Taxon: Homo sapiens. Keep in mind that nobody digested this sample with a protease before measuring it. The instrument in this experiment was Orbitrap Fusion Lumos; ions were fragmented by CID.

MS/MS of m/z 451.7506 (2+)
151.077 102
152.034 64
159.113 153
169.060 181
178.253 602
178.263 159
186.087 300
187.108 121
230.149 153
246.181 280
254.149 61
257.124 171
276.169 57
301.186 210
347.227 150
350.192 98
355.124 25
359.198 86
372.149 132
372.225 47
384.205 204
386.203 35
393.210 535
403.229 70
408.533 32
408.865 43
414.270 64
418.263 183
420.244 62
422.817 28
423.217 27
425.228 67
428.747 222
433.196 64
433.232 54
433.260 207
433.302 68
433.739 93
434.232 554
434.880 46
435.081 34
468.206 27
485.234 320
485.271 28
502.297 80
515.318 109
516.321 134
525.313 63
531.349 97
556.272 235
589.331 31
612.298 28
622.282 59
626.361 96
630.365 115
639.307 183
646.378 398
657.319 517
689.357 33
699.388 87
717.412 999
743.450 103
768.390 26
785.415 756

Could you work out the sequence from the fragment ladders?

The precursor is at m/z 451.7506, its charge is 2+, and its neutral mass is 901.487 Da.

Start at 19.018 (water plus a proton) and follow the y series from the C-terminus:
y2 246.181: +227.163 = possibly K + V (order not shown)
y3 347.227: +101.046 = T
y4 418.263: +71.036 = A
y5 531.349: +113.086 = L/I
y6 646.378: +115.029 = D
y7 717.412: +71.034 = A
MH+ minus the last y ion: 185.08 = possibly A + N, or G + Q (order not shown)

Stepping through the b ions from the N-terminus, beginning from a proton (1.007):
b2 186.087: +185.080 = possibly A + N, or G + Q (order not shown)
b3 257.124: +71.037 = A
b4 372.149: +115.025 = D
b5 485.234: +113.085 = L/I
b6 556.272: +71.038 = A
b7 657.319: +101.047 = T
b8 785.415: +128.096 = K
From the final b ion to the full peptide (MH+, water subtracted): 99.07 = V

These steps get as far as [185.080]ADLATKV, leaving the gaps open. L = Leu or Ile.

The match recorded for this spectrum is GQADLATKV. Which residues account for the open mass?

185.080: GQ, 185.080 by calculation
The peptide's calculated mass is 901.487 Da.

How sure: almost certain, 99%
Ion assignments: 169.060 [b(2)-NH3], 186.087 [b(2)], 230.149 [int. TK], 246.181 [y(2)], 257.124 [b(3)], 301.186 [int. ATK], 347.227 [y(3)], 355.124 [b(4)-NH3], 372.149 [b(4)], 384.205 [b(8)-H2O++], 393.210 [b(8)++], 414.270 [int. LATK], 418.263 [y(4)], 468.206 [b(5)-NH3], 485.234 [b(5)], 531.349 [y(5)], 556.272 [b(6)], 639.307 [b(7)-H2O], 646.378 [y(6)], 657.319 [b(7)], 717.412 [y(7)], 768.390 [b(8)-NH3], 785.415 [b(8)]